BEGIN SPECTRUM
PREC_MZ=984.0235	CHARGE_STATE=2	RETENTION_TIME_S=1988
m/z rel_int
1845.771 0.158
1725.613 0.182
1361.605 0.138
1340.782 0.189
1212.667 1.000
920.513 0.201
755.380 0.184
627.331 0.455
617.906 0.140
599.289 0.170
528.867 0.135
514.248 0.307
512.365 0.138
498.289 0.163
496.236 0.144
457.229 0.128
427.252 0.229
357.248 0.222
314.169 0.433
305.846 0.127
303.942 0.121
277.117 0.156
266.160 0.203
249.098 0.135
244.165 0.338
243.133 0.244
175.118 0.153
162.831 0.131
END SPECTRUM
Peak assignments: y_12 1212.67; y_7-H2O 627.33; y_9-H2O++ 427.25; y_13 1340.78; b_6 755.38; y_1 175.12
Best hit: DVFQHKPMLLLATSPGGR
Estimated probability: 0.60
Alternative assignments: none close
Neutral mass: 1966.032 Da

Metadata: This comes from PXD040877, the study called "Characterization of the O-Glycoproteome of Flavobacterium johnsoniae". The origin of the sample is Flavobacterium johnsoniae UW101. Recorded for this sample: strain: UW101; material: soluble fraction; extract: SDS-PAGE gel bands, trypsin digest. The peptides result from digestion with trypsin. Measurements were performed with Orbitrap Fusion Lumos as the instrument.